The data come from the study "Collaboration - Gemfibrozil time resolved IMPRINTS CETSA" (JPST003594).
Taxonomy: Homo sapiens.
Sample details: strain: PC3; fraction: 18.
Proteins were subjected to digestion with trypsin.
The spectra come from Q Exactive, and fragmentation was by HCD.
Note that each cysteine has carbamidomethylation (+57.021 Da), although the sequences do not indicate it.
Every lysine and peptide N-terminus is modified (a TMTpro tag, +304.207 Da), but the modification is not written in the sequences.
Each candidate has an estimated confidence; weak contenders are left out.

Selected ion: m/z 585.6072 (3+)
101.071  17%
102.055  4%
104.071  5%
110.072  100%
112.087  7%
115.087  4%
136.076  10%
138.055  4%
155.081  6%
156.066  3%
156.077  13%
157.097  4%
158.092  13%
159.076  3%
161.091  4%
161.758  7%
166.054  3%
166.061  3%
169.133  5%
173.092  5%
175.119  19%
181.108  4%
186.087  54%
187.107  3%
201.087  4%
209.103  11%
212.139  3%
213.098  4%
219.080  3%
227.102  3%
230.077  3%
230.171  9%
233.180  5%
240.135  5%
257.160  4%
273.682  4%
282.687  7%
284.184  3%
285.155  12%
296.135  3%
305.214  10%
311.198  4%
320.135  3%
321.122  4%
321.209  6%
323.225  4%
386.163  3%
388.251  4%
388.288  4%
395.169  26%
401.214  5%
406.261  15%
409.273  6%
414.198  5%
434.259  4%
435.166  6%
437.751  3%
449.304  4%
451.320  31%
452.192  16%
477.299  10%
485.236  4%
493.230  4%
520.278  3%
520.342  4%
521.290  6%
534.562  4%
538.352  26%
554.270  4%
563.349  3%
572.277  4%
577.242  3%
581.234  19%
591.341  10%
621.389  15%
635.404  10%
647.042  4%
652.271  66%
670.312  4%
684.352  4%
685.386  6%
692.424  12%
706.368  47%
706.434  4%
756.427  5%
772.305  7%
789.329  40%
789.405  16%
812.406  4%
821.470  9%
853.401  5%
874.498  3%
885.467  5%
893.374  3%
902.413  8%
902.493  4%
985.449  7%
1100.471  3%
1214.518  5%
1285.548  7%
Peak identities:
175.12 → y1
452.19 → y3
581.23 → y4
652.27 → y5
789.33 → y6
395.17 → y6++
902.41 → y7
406.26 → b1
477.30 → b2
591.34 → b3
706.37 → b4
853.40 → b5
158.09 → y1-NH3
321.12 → y2-NH3
435.17 → y3-NH3
772.31 → y6-NH3
386.16 → y6-H2O++
985.45 → y8-CH4SO
1100.47 → y9-CH4SO
1214.52 → y10-CH4SO
789.41 → b5-CH4SO
902.49 → b6-CH4SO
449.30 → a2
563.35 → a3
173.09 → AE-CO internal
181.11 → HA-CO internal
186.09 → AN internal
201.09 → AE internal
209.10 → HA internal
230.08 → ND internal
102.06 → imm. E
110.07 → imm. H
112.09 → imm. R-NH3
305.21 → cleaved tag
Proposed peptide: TANDM[Oxidation]IHAENM[Dioxidation]R - good
Mods: oxidation on M5 and dioxidation on M11
Elemental formula: C63[13C]7H116N20[15N]2O26S2
Monoisotopic mass: 1753.8048 Da
Error: -2.9 ppm
Explained intensity: 59%
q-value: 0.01
From protein: Moesin (MSN, P26038)
Position in protein: 539-550
Organism: Homo sapiens
Measured neutral mass: 1753.800 Da